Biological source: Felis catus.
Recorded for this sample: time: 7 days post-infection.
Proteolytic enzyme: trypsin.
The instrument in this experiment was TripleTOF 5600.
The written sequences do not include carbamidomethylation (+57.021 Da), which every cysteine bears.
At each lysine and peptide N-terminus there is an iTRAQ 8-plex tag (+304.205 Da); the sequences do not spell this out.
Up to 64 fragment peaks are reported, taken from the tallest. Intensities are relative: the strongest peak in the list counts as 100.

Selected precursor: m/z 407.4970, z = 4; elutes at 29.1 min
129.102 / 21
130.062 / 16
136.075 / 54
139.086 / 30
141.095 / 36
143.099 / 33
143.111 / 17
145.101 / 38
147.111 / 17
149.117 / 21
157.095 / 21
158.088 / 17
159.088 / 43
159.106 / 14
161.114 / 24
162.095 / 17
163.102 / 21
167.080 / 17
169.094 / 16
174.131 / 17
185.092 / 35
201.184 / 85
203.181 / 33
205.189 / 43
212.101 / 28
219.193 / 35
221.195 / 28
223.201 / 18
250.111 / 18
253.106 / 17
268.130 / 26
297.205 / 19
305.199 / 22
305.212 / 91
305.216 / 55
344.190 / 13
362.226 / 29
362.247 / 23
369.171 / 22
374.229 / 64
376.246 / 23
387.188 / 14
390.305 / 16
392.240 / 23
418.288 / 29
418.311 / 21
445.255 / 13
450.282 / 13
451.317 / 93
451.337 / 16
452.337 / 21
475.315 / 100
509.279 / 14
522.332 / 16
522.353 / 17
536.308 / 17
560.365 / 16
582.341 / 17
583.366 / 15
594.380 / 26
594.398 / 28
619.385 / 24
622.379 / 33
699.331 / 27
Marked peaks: [(451.317, "y1 +K"), (522.353, "y2 +A"), (475.315, "b2 +IG"), (622.379, "b3 +F"), (390.305, "a1"), (594.398, "a3"), (305.212, "cleaved tag")]
Interpretation: IGFPSTTPAK (prob. 0.90)
Formula: C61[13C]14H123N17[15N]2O20; Error: -0.8 ppm; Explained intensity: 21%; Bonds covered: 4 of 9; Source protein: CAP-Gly domain-containing protein (CLIP1, A0ABI8AHE6); Position in protein: 281-290; Protein's organism: Felis catus; Order not fixed by the main ion series: I1-G2, P4-P8